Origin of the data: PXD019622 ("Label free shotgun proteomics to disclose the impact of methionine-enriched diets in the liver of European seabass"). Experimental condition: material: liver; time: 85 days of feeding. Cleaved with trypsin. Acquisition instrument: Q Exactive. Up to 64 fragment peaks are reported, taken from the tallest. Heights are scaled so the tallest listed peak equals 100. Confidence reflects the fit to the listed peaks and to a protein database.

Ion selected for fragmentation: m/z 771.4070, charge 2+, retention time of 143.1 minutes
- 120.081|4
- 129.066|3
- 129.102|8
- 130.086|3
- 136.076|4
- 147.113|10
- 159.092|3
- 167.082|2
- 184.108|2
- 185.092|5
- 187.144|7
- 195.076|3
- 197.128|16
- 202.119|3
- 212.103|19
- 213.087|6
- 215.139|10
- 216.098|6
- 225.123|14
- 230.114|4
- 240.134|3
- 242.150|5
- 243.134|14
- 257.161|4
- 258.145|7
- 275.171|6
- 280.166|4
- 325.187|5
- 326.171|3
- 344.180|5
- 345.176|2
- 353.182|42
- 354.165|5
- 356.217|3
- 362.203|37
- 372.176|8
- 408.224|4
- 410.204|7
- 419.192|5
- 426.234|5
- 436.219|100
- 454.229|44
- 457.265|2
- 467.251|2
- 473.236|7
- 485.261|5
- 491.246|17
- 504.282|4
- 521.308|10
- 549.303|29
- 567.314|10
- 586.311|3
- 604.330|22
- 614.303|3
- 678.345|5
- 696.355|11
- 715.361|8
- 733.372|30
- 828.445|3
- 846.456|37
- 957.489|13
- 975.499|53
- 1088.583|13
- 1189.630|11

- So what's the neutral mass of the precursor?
  Computed: 1540.799 Da. Method: (m/z − 1.00728) × 2.

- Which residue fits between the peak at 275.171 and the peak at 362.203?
  Between the peaks lies a gap of 87.032, matching serine (S), for which the residue mass is 87.032.

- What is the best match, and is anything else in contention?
    (-17.03)-QLQTLEIELESQK (confidence 0.99)

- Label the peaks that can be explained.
  y1-H2O = 129.102; y1-NH3 = 130.086; y1 = 147.113; internal TL-CO = 187.144; a2 = 197.128; internal QT-CO = 202.119; internal QT-H2O = 212.103; internal TL = 215.139; internal SQ = 216.098; b2 = 225.123; internal QT = 230.114; internal LQ = 242.150; internal LE = 243.134; y2-H2O = 257.161; y2-NH3 = 258.145; y2 = 275.171; a3 = 325.187; internal TLE-H2O = 326.171; internal TLE = 344.180; y3-NH3 = 345.176; b3 = 353.182; internal EIE-H2O = 354.165; internal LEI = 356.217; y3 = 362.203; internal EIE = 372.176; a4 = 426.234; b4-H2O = 436.219; b4 = 454.229; internal TLEI = 457.265; y4-H2O = 473.236; internal LEIE = 485.261; y4 = 491.246; b5-H2O = 549.303; b5 = 567.314; y5 = 604.330; b6-H2O = 678.345; b6 = 696.355; y6-H2O = 715.361; y6 = 733.372; y7-H2O = 828.445; y7 = 846.456; y8-H2O = 957.489; y8 = 975.499; y9 = 1088.583; y10 = 1189.630

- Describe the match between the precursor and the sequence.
  Error in ppm: +0.6 (calculated m/z 771.4065).

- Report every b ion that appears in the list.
  b2, b3, b4, b5 and b6.

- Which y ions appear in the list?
  y1, y2, y3, y4, y5, y6, y7, y8, y9 and y10.

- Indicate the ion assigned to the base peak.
  m/z 436.219 represents b4-H2O, namely the first 4 residues (QLQT), charge 1+ after loss of water.